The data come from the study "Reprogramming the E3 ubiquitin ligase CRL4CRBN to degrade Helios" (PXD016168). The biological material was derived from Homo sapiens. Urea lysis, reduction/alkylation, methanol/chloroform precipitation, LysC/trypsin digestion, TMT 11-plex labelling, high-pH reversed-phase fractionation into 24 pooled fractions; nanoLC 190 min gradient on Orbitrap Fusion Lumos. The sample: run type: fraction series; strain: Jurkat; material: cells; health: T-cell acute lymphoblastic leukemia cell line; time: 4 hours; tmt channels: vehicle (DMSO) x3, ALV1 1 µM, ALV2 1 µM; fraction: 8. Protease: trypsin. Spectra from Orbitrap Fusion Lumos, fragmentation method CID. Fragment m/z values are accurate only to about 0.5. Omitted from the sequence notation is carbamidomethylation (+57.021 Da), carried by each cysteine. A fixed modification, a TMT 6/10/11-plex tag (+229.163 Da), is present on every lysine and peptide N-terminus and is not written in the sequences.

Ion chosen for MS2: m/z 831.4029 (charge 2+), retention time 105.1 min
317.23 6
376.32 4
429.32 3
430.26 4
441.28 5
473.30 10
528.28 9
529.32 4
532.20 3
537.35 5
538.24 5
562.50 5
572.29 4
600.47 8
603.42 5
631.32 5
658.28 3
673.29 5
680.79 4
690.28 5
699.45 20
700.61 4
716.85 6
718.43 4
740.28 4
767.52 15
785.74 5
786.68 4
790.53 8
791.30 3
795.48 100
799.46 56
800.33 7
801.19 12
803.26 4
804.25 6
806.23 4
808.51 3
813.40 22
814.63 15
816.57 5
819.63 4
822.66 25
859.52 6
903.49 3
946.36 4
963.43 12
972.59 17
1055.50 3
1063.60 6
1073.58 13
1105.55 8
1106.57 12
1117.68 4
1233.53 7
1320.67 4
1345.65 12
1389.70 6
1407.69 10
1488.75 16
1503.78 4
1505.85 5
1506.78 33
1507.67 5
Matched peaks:
* 429.32 = y4
* 690.28 = y6 +TC
* 963.43 = y8 +CL
* 1345.65 = y11 +PWV
* 317.23 = b1 +S
* 600.47 = b3 +PW
* 699.45 = b4 +V
* 859.52 = b5 +C
* 972.59 = b6 +L
* 1073.58 = b7 +T
* 1233.53 = b8 +C
* 1320.67 = b9 +S
* 1407.69 = b10 +S
* 1506.78 = b11 +V
* 473.30 = y8-H2O^2
* 1055.50 = b7-H2O
* 1389.70 = b10-H2O
* 1488.75 = b11-H2O
* 822.66 = p-H2O^2
* 700.61 = b4 iso1
* 1507.67 = b11 iso1
Top hit: SPWVCLTCSSVH
Match probability: 0.99
Calculated monoisotopic mass: 1660.7904 Da
Intensity explained: 36%
Bonds covered: 10 of 11
Protein's organism: Homo sapiens
Observed mass: 1660.791 Da
Cleavage: one end was not made by the enzyme